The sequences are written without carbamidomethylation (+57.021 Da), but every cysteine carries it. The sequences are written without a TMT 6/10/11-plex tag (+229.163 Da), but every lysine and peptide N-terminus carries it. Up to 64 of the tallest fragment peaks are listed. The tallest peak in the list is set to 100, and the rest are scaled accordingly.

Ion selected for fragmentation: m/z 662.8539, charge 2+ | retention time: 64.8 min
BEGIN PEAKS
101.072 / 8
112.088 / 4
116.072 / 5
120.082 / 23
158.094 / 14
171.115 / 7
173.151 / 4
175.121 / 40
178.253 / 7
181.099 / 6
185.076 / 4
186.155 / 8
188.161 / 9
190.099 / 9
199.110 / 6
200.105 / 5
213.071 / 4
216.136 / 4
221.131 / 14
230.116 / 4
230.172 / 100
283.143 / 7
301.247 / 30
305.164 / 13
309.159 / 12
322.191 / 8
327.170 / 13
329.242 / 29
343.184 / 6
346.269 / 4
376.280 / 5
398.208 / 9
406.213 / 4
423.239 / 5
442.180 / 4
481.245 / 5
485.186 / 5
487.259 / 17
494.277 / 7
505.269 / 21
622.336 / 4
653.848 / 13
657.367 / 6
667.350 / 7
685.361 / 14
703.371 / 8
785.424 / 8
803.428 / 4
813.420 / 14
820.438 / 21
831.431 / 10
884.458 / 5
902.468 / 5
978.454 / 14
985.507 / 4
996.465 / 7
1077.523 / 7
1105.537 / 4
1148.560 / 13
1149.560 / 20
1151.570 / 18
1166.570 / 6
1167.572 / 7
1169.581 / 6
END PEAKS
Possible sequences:
1. VCP[Oxidation]TQATFR	70%
2. anything else	30%
Measured neutral mass: 1323.693 Da
Fragment matches: 101.072 = imm(Q); 112.088 = imm(R-NH3); 120.082 = imm(F); 158.094 = y1-NH3; 175.121 = y1; 230.172 = whole tag; 301.247 = a1; 305.164 = y2-NH3; 322.191 = y2; 329.242 = b1; 406.213 = y3-NH3; 423.239 = y3; 494.277 = y4; 622.336 = y5; 653.848 = parent-H2O²⁺; 685.361 = b4-H2O; 703.371 = b4; 813.420 = b5-H2O; 831.431 = b5; 884.458 = b6-H2O; 902.468 = b6; 978.454 = y8-H2O; 985.507 = b7-H2O; 996.465 = y8

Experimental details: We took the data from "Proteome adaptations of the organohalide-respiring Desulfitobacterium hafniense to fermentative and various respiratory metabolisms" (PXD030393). This sample is of Desulfitobacterium hafniense DCB-2 origin. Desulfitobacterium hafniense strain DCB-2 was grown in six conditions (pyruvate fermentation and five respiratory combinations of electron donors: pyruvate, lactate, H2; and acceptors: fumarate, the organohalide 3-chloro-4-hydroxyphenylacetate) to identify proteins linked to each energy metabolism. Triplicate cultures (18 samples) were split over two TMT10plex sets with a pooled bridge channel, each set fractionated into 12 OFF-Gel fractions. Sample details: strain: DCB-2; material: cells; extract: OFF-Gel peptide fraction; fraction: 12. Protease used: trypsin. The fragmentation method was HCD, and the measurements were made on Orbitrap Fusion Lumos.